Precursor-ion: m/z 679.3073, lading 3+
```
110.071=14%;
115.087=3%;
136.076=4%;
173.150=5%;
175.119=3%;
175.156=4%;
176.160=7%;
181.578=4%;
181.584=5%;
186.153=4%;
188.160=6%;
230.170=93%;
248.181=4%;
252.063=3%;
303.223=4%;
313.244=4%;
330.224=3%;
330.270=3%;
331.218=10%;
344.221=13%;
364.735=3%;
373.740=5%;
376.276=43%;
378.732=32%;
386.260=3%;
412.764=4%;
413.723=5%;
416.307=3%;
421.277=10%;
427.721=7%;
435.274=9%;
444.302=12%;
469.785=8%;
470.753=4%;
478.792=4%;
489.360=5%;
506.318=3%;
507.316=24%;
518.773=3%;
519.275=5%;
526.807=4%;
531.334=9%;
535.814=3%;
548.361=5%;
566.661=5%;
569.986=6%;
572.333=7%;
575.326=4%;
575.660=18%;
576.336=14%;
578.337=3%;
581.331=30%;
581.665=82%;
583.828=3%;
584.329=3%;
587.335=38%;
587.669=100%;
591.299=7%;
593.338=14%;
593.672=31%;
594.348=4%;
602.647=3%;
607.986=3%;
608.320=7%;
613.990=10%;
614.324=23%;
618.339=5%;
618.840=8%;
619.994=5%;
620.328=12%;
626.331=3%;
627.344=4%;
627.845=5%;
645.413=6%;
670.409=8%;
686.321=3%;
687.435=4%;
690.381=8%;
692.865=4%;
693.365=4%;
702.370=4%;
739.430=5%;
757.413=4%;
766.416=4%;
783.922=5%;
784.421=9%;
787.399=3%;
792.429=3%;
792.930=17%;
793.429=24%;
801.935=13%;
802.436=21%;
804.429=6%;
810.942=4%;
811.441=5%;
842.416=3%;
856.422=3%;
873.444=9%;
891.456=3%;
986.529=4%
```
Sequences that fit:
- (tmt)-TLSRS(ph)LS(ph)NNS(ph)MK(tmt) (almost certain)
Mods: a TMT 6/10/11-plex tag on the N-terminus, phosphorylation on S5, phosphorylation on S7, phosphorylation on S10 and a TMT 6/10/11-plex tag on K12 | Formula: C69[13C]8H139N20[15N]2O33P3S | Intensity explained: 29% | Bond coverage: 7 of 11 | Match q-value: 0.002 | Source protein: Rhoptry surface protein CERLI1 (CERLI1, O96188) | Residues whose order the peaks leave open: L6-S10
Assigned peaks: 230.170 intact tag | 376.276 y1+ | 378.732 b5-H3PO4++ | 507.316 y2+ | 576.336 y3-H3PO4+ | 344.221 b4++ | 444.302 b2+ | 331.218 b1+ | 531.334 b3+ | 435.274 b6-H3PO4++ | 690.381 y4-H3PO4+ | 670.409 b4-NH3+ | 427.721 b5++ | 804.429 y5-H3PO4+ | 687.435 b4+ | 303.223 a1+ | 518.773 b7-H3PO4++ | 416.307 a2+

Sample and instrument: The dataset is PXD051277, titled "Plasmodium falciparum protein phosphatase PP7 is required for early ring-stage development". Taxon: Plasmodium falciparum 3D7. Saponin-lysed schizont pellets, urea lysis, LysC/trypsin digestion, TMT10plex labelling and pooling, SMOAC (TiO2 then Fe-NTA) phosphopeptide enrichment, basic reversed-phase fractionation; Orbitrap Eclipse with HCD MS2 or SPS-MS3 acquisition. Sample conditions: strain: 3D7 DiCre PP7-HA:loxP; material: schizonts (saponin-lysed parasite pellet); medium: RPMI 1640 with Albumax II in human erythrocytes; extract: SMOAC phosphopeptide enrichment, basic reversed-phase fractionation; tmt channels: vehicle (DMSO) vs rapamycin-induced PP7 disruption, 5 each; fraction: fraction 4. The sample was digested using trypsin. Instrument used: Orbitrap Eclipse. Fragmentation used: HCD.